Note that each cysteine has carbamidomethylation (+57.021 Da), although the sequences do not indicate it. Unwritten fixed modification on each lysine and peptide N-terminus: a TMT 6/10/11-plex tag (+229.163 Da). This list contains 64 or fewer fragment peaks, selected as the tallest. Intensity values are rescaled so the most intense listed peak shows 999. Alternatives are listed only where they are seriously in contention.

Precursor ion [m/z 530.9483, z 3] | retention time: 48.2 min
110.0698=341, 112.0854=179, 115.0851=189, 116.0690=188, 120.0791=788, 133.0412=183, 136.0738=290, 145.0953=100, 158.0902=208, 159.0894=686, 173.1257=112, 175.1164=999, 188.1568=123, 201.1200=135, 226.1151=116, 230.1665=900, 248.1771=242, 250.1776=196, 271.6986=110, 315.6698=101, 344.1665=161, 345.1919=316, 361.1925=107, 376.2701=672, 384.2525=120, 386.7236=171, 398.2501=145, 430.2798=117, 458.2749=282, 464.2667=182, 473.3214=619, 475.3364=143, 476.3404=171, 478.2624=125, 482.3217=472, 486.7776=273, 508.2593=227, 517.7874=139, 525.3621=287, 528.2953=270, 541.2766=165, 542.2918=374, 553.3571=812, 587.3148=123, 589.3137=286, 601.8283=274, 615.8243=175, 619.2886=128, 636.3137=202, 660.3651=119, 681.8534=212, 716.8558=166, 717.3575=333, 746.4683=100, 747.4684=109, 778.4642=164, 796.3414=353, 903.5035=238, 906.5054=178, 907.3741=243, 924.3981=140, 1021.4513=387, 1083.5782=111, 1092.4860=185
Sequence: LRAPQCQFWR [almost certain, 99%]
Mods: only the fixed ones
Calculated mass: 1589.8452 Da
Cleavages seen: 8 of 9
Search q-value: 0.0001
Source protein: Cholinesterase (Bche, Q03311)
Organism: Mus musculus
Neutral mass: 1589.823 Da
Order taken from the database: L1-R2
Fragment assignments:
175.1164	y1
230.1665	tag ion
553.3571	b3-NH3
120.0791	imm. F
159.0894	imm. W
482.3217	b2-NH3
1021.4513	y7
542.2918	b7²⁺
796.3414	y5
907.3741	y6-NH3
508.2593	y3
158.0902	y1-NH3
636.3137	y4
250.1776	b2²⁺
1092.4860	y8
133.0412	imm. C(cam)
112.0854	imm. R-NH3
615.8243	b8²⁺
778.4642	b5-NH3
344.1665	y2-NH3
398.2501	b5²⁺
924.3981	y6
619.2886	y4-NH3
478.2624	b6²⁺
226.1151	internal PQ
1083.5782	b7
361.1925	y2

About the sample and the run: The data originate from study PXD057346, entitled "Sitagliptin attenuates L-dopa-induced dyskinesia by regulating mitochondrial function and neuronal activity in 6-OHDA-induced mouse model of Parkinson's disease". The material is from Mus musculus. Protease: trypsin. The instrument was Orbitrap Exploris 240, and the fragmentation method was HCD.